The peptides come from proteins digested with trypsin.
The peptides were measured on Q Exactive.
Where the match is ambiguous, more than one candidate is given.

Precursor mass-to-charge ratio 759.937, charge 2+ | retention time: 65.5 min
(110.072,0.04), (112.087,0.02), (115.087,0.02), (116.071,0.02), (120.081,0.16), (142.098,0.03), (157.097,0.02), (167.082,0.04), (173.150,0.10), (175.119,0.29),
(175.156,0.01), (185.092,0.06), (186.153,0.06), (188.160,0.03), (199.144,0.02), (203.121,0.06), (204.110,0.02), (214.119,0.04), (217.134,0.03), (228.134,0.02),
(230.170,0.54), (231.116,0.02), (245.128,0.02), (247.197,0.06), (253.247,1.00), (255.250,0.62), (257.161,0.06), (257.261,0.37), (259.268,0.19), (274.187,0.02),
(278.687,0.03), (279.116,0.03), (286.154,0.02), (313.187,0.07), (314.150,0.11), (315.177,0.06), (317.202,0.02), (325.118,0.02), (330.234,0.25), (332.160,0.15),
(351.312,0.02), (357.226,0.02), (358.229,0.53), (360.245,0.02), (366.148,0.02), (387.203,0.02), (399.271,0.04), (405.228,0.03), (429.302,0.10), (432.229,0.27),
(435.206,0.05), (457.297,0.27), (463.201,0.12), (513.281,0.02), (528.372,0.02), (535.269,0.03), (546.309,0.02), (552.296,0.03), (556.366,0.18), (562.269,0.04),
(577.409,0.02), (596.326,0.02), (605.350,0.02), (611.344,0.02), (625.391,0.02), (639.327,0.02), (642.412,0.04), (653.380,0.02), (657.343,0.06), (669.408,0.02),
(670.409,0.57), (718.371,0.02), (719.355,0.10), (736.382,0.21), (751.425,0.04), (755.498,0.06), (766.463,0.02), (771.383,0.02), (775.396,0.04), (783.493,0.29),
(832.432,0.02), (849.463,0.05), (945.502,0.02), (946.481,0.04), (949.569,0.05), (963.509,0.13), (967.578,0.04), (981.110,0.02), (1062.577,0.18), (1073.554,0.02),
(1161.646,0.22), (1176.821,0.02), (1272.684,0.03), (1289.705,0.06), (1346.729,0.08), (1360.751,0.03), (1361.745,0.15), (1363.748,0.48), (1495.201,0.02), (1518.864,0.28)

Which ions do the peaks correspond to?
- immonium R-NH3, 112.087
- immonium F, 120.081
- y(1)+, 175.119
- tag ion, 230.170
- y(2)-NH3+, 257.161
- y(2)+, 274.187
- int(VVN), 313.187
- int(PSF-H2O), 314.150
- a(1)+, 330.234
- int(PSF), 332.160
- b(1)+, 358.229
- int(SFM), 366.148
- y(3)+, 405.228
- a(2)+, 429.302
- b(2)+, 457.297
- int(PSFM), 463.201
- a(3)+, 528.372
- y(4)-NH3+, 535.269
- y(4)+, 552.296
- b(3)+, 556.366
- int(PSFMV), 562.269
- y(5)+, 639.327
- a(4)+, 642.412
- b(4)-NH3+, 653.380
- b(4)+, 670.409
- y(6)-H2O+, 718.371
- y(6)-NH3+, 719.355
- y(6)+, 736.382
- precursor-NH3++, 751.425
- a(5)+, 755.498
- b(5)-NH3+, 766.463
- b(5)+, 783.493
- y(7)-NH3+, 832.432
- y(7)+, 849.463
- y(8)-H2O+, 945.502
- y(8)-NH3+, 946.481
- b(7)-H2O+, 949.569
- y(8)+, 963.509
- b(7)+, 967.578
- y(9)+, 1062.577
- y(10)+, 1161.646
- precursor+, 1518.864

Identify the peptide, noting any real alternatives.
  [+229.1629]-QVVNIPSFMVR: 0.99